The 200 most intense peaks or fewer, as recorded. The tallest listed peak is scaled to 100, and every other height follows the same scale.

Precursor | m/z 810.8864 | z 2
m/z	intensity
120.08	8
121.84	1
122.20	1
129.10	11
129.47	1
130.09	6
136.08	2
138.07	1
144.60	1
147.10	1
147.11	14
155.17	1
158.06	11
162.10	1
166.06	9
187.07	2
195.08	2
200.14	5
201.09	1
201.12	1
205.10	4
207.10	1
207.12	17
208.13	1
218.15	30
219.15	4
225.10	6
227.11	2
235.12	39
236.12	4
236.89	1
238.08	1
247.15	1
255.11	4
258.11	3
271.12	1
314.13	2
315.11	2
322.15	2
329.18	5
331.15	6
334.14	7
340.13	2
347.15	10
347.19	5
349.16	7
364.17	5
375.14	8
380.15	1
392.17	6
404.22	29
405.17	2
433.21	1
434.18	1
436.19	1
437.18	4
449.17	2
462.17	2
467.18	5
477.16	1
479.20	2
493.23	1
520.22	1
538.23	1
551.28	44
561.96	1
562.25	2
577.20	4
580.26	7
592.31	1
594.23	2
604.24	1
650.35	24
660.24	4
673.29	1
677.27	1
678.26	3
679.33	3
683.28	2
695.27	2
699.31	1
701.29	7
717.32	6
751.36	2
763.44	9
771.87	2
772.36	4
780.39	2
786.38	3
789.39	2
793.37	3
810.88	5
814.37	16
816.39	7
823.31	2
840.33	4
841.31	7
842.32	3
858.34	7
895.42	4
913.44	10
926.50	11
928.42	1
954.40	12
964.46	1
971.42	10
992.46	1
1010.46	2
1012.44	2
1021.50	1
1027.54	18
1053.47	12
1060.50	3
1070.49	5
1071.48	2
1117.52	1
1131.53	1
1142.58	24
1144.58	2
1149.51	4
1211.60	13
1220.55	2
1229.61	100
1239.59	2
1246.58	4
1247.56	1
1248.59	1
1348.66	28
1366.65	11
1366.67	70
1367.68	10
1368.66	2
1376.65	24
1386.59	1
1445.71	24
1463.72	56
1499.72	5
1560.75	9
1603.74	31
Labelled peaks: y11 at 1229.61 | y12 at 1366.67 | y13 at 1463.72 | y5 at 551.28 | internal PH at 235.12 | y2 at 218.15 | y4 at 404.22 | y12-H2O at 1348.66 | y13-H2O at 1445.71 | y6 at 650.35 | y10 at 1142.58 | y9 at 1027.54 | internal PH-CO at 207.12 | y1 at 147.11 | y11-H2O at 1211.60 | b8-NH3 at 954.40 | b9-NH3 at 1053.47 | y8 at 926.50 | b1 at 158.06 | y1-H2O at 129.10 | b8 at 971.42 | y12 isotope at 1367.68 | b3-NH3 at 375.14 | imm. F at 120.08 | internal PHSDTY at 701.29 | internal FGE at 334.14 | b7 at 858.34 | b7-NH3 at 841.31 | b3 at 392.17 | y1-NH3 at 130.09 | internal HS at 225.10 | y3-H2O at 329.18 | b9 at 1070.49 | y3 at 347.19 | y2-H2O at 200.14 | a3 at 364.17 | internal SDTY at 467.18 | b5-NH3 at 577.20 | internal FG at 205.10 | internal PHSD at 437.18 | b2 at 255.11 | internal VF-CO at 219.15 | internal PH isotope at 236.12 | b7-H2O at 840.33 | internal GEA at 258.11 | internal PHS at 322.15 | b5 at 594.23 | imm. Y at 136.08 | b4 at 479.20 | b6 at 695.27 | internal HSD at 340.13 | internal GE at 187.07 | a2 at 227.11 | b4-NH3 at 462.17 | internal VF at 247.15 | internal DTY at 380.15 | b6-H2O at 677.27 | internal DTYI at 493.23 | b12-NH3 at 1386.59 | internal PH-CO isotope at 208.13 | internal VFGE at 433.21 | y2-NH3 at 201.12 | internal PHSDT at 538.23 | b2-NH3 at 238.08 | internal EA at 201.09
Candidates, best first: {"[+43.0058]-NPHSDTYIVFGEAK": "80%", "other": "20%"}

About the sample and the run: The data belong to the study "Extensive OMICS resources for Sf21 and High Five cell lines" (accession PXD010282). Species in the dataset: Spodoptera frugiperda and Trichoplusia ni. Sample details: strain: High Five; material: cells; extract: tryptic peptides, high pH reversed-phase prefractionated; method: MaxQuant Andromeda peak list, HCD FTMS. Protease used: trypsin. Charge deconvolution was applied to those fragments whose charge was readable.